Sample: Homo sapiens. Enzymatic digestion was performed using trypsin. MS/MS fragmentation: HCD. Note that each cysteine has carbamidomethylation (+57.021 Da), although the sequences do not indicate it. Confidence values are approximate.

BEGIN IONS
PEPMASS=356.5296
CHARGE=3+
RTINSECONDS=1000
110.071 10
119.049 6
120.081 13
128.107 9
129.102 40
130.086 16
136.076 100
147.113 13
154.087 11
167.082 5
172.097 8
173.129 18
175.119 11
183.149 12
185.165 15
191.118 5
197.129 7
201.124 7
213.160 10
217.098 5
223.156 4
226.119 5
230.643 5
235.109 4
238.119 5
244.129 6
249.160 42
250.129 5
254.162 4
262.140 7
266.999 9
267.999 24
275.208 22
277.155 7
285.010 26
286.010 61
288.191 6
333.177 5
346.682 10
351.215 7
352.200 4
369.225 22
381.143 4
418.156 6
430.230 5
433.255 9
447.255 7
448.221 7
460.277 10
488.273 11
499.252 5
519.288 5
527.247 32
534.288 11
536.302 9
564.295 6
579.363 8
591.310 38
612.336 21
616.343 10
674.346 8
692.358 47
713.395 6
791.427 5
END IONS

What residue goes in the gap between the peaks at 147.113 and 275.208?
The gap equals 128.095 and corresponds to lysine (K), which has a residue mass of 128.095.

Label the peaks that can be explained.
m/z 129.102: y(1)-H2O
m/z 130.086: y(1)-NH3
m/z 136.076: Imm-Y
m/z 147.113: y(1)
m/z 249.160: a(2)
m/z 275.208: y(2)
m/z 277.155: b(2)
m/z 346.682: y(7)^2+
m/z 430.230: y(4)-NH3
m/z 447.255: y(4)
m/z 534.288: b(5)
m/z 591.310: y(6)
m/z 674.346: y(7)-H2O
m/z 692.358: y(7)
m/z 791.427: y(8)

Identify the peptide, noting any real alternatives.
- YIVTGSGDKK (99%)